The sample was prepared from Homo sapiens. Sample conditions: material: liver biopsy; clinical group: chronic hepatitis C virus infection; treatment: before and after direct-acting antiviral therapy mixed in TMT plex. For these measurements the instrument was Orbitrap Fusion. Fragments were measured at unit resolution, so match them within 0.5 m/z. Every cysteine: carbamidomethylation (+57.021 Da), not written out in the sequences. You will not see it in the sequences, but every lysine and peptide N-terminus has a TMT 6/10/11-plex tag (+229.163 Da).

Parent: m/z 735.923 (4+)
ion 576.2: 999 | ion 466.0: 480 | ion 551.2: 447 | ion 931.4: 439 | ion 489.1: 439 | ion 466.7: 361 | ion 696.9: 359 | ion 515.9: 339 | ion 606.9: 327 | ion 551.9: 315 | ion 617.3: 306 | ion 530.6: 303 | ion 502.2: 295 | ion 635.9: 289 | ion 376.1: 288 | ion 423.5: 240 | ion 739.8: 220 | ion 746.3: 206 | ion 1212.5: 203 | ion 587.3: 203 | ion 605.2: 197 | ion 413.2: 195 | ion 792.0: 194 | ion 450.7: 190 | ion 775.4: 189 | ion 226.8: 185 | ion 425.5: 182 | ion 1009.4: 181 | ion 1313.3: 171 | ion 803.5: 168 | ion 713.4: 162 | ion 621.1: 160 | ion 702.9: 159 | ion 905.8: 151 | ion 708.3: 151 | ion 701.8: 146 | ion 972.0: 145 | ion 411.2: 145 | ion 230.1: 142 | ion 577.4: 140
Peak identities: -
Ranking: no reliable match
Precursor neutral mass: 2939.663 Da